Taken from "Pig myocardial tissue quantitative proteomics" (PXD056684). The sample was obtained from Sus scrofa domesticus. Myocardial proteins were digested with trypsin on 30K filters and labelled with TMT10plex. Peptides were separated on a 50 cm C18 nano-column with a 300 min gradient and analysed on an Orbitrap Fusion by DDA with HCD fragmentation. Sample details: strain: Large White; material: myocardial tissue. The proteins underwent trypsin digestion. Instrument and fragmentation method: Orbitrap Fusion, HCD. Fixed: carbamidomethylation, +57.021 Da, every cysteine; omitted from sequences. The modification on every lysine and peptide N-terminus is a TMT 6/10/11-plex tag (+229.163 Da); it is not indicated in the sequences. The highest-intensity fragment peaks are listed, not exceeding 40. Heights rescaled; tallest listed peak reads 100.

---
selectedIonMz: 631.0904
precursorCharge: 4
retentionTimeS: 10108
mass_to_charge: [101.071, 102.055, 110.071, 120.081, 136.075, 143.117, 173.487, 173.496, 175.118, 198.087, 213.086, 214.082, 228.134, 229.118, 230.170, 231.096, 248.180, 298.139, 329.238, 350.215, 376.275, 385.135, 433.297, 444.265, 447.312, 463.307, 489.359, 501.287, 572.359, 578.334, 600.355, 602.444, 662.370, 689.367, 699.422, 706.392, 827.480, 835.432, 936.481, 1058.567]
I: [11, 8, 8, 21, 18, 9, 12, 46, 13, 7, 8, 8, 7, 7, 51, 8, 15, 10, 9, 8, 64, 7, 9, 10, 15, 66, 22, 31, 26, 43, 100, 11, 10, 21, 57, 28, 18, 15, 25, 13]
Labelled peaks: y1 (376.275) | y2 (463.307) | y3 (578.334) | y4 (706.392) | y5 (835.432) | y6 (936.481) | b1 (329.238) | b2 (444.265) | b3 (501.287) | b4 (600.355) | b5 (699.422) | b6 (827.480) | b9 (1058.567) | y4-NH3 (689.367) | a4 (572.359) | int TE-H2O (213.086) | int VQ (228.134) | int LD (229.118) | int TE (231.096) | immonium Q (101.071) | immonium E (102.055) | intact tag (230.170)
Candidate: VDGVVQSSGILDSVTEQDSK (99%)
Mods: only the fixed ones
Calculated mass: 2520.3325 Da
Matched intensity: 72%
Bonds covered: 13 of 19
Measured neutral mass: 2520.332 Da